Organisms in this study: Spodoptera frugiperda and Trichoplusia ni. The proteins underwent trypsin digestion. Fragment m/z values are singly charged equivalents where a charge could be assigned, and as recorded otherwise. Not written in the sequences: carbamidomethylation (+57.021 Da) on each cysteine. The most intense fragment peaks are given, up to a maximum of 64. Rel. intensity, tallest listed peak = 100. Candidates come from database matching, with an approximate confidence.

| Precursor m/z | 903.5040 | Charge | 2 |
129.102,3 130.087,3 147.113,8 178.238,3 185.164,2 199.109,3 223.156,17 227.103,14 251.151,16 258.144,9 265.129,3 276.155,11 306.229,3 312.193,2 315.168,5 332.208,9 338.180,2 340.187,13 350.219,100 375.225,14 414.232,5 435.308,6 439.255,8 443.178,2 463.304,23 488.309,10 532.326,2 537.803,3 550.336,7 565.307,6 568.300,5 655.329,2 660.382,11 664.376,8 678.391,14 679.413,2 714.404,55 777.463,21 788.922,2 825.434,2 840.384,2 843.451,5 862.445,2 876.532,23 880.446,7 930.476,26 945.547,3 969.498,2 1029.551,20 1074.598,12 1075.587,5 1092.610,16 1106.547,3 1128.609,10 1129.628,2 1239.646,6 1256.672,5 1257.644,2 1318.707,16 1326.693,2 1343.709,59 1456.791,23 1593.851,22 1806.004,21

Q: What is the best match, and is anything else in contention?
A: LVHISQVVSEPEIVEK - firm, 99%

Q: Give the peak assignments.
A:
129.10: y1-H2O
130.09: y1-NH3
147.11: y1
185.16: a2
199.11: internal EP-CO
223.16: internal HI-CO
227.10: internal EP
251.15: internal HI
258.14: y2-H2O
276.16: y2
315.17: internal SQV
332.21: b3-H2O
340.19: internal PEI
350.22: b3
375.23: y3
414.23: internal SQVV
435.31: a4
439.26: internal PEIV
443.18: internal SEPE
463.30: b4
488.31: y4
532.33: b5-H2O
537.80: b10-H2O++
550.34: b5
568.30: internal PEIVE
660.38: b6-H2O
678.39: b6
714.40: y6
777.46: b7
788.92: y14-NH3++
825.43: y7-H2O
843.45: y7
876.53: b8
930.48: y8
945.55: b9-H2O
1029.55: y9
1074.60: b10-H2O
1075.59: b10-NH3
1092.61: b10
1128.61: y10
1239.65: y11-NH3
1256.67: y11
1318.71: b12
1326.69: y12-NH3
1343.71: y12
1456.79: y13
1593.85: y14
1806.00: precursor